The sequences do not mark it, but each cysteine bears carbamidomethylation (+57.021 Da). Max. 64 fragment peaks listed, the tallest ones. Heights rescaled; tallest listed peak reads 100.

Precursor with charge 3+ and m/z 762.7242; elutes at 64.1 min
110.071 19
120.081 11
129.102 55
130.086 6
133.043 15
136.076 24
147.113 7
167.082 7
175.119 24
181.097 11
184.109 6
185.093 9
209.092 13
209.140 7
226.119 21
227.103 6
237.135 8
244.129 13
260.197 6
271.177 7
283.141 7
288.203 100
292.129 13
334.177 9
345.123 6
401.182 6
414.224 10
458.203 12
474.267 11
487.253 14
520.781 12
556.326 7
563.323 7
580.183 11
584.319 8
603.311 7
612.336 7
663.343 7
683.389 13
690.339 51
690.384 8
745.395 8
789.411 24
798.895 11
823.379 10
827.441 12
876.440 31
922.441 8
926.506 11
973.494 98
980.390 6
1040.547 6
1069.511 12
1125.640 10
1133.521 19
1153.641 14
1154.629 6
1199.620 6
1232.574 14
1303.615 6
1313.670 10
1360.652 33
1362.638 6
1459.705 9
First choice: DKGYLIHVGGLCPSVSEADLR, 0.99
Elemental formula: C99H160N28O32S
Mass error: +1.5 ppm
Intensity explained: 72%
Backbone bonds with an ion: 15 of 20
Taxon: Homo sapiens
Order not fixed by the main ion series: D1-K2, G3-I6, A18-D19
Assignments:
110.071,imm(H)
133.043,imm(C(cam))
136.076,imm(Y)
167.082,internal PS-H2O
175.119,y(1)
185.093,internal PS
209.140,internal HV-CO
226.119,b(2)-H2O
227.103,b(2)-NH3
237.135,internal HV
244.129,b(2)
271.177,y(2)-NH3
283.141,b(3)-H2O
288.203,y(2)
334.177,internal GYL
345.123,internal CPS
414.224,b(7)++
458.203,internal LCPS
474.267,y(4)
487.253,y(9)++
520.781,b(10)++
603.311,y(5)
690.339,y(6)
690.384,b(6)
789.411,y(7)
798.895,y(15)++
827.441,b(7)
876.440,y(8)
926.506,b(8)
973.494,y(9)
1040.547,b(10)
1125.640,a(11)
1133.521,y(10)
1153.641,b(11)
1303.615,y(12)
1313.670,b(12)
1360.652,y(13)
1459.705,y(14)

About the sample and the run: The sample analysed here came from Homo sapiens. Recorded for this sample: clinical group: histologically normal; time: adult; material: testis; extract: basic reversed-phase peptide fractionation; method: basic reversed-phase fractionation, LTQ Orbitrap Elite; fraction: 16. The protease used was trypsin. The experiment used HCD for fragmentation.